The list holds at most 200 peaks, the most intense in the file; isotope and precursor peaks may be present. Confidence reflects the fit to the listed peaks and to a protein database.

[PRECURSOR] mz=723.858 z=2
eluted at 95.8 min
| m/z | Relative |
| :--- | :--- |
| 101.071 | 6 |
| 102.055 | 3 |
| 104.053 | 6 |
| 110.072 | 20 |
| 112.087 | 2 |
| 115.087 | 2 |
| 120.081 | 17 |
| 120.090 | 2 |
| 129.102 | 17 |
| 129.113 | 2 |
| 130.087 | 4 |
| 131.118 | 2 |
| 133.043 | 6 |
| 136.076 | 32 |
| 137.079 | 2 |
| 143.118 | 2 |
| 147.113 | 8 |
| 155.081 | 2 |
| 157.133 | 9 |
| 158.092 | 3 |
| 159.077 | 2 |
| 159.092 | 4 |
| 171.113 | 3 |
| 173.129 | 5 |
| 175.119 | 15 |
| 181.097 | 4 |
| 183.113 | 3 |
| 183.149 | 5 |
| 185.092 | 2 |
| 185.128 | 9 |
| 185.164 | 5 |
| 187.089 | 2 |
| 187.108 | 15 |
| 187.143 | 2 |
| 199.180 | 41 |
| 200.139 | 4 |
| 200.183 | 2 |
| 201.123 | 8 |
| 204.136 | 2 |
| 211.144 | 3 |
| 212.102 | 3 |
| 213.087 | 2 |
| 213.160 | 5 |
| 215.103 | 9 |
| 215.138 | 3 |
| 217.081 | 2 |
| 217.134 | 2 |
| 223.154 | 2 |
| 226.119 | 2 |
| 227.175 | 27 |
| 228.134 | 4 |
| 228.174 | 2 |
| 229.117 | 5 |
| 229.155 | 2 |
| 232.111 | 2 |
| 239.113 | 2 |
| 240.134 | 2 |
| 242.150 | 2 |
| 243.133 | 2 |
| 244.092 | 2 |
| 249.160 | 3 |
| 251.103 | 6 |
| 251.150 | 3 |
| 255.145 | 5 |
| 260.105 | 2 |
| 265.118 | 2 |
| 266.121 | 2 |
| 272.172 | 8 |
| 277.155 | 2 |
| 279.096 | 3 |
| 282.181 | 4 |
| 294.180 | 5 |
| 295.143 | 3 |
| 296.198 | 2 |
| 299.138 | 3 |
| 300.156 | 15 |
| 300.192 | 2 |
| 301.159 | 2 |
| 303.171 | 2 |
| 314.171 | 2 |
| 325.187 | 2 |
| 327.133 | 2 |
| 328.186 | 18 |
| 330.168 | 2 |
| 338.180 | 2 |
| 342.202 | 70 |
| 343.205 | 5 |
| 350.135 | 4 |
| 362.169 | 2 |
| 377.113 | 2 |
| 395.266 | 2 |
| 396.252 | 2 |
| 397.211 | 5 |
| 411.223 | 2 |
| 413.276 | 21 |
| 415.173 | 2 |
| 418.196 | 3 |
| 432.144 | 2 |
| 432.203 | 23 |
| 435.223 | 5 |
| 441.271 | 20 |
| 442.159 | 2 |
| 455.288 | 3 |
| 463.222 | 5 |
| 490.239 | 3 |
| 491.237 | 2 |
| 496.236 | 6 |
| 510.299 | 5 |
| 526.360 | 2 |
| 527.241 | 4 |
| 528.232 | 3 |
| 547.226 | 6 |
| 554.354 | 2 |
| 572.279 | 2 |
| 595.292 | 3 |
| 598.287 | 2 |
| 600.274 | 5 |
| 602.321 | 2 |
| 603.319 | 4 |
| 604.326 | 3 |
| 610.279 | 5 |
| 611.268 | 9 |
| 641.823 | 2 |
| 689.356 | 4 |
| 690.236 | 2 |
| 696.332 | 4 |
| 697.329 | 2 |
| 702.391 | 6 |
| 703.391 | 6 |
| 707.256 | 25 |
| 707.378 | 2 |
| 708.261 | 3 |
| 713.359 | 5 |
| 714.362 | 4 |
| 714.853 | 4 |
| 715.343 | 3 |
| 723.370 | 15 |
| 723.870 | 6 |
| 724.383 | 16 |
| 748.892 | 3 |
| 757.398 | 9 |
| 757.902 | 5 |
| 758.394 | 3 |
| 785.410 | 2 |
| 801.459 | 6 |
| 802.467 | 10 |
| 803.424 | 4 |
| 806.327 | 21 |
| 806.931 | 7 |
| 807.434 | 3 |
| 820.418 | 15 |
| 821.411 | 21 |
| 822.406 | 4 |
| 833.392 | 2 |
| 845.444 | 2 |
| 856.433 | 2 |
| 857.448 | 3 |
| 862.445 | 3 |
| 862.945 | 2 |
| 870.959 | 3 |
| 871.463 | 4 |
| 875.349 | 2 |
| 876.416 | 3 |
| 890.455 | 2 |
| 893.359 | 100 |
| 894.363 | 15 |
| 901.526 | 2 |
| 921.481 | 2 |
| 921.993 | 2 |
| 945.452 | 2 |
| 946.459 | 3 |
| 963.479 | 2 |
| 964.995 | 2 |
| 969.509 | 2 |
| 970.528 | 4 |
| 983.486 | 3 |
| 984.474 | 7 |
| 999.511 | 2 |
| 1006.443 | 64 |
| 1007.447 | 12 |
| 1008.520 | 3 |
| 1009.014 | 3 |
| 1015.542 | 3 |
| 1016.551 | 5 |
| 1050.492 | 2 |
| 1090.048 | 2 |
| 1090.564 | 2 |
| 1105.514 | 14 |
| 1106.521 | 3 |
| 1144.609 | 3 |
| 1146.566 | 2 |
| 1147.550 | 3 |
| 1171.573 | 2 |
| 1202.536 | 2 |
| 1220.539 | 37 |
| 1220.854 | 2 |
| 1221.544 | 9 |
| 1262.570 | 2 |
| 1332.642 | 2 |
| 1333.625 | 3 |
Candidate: LLDVISVC(cam)DC(cam)PR (99%)
Modified residues: carbamidomethylation on C8 and carbamidomethylation on C10 | Molecular formula: C60H103N17O20S2 | Intensity explained: 52% | Backbone bonds with an ion: 11 of 11 | Source protein: Serine protease hepsin (Hpn, O35453) | Position in protein: 150-161 | Stretches of unproven order: none
Explained peaks: 175.12 = y1+, 272.17 = y2+, 432.20 = y3+, 547.23 = y4+, 707.26 = y5+, 806.33 = y6+, 893.36 = y7+, 1006.44 = y8+, 1105.51 = y9+, 1220.54 = y10+, 1333.63 = y11+, 227.18 = b2+, 342.20 = b3+, 441.27 = b4+, 554.35 = b5+, 158.09 = y1-NH3+, 255.15 = y2-NH3+, 415.17 = y3-NH3+, 690.24 = y5-NH3+, 875.35 = y7-H2O+, 1202.54 = y10-H2O+, 199.18 = a2+, 413.28 = a4+, 526.36 = a5+, 714.85 = precursor-H2O++, 715.34 = precursor-NH3++, 173.13 = internal IS-CO, 183.11 = internal IS-H2O, 185.16 = internal VI-CO, 187.11 = internal SV, 201.12 = internal IS, 213.16 = internal VI, 215.10 = internal DV, 229.12 = internal LD, 232.11 = internal VC(cam)-CO, 260.11 = internal VC(cam), 282.18 = internal VIS-H2O, 300.19 = internal VIS, 328.19 = internal LDV, 112.09 = Imm-R-NH3, 129.11 = Imm-R, 133.04 = Imm-C(cam), 200.18 = a2+ isotope, 343.21 = b3+ isotope, 708.26 = y5+ isotope, 894.36 = y7+ isotope, 1007.45 = y8+ isotope, 1106.52 = y9+ isotope, 1221.54 = y10+ isotope

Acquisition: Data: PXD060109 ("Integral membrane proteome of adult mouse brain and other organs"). The sample under study is from Mus musculus. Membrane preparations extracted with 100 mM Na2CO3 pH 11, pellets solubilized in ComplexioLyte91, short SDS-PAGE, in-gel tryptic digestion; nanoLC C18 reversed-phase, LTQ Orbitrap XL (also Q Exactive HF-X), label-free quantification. The sample: genotype: wild type; material: kidney; extract: integral membrane fraction (carbonate-extracted); time: adult. Proteins were subjected to digestion with trypsin.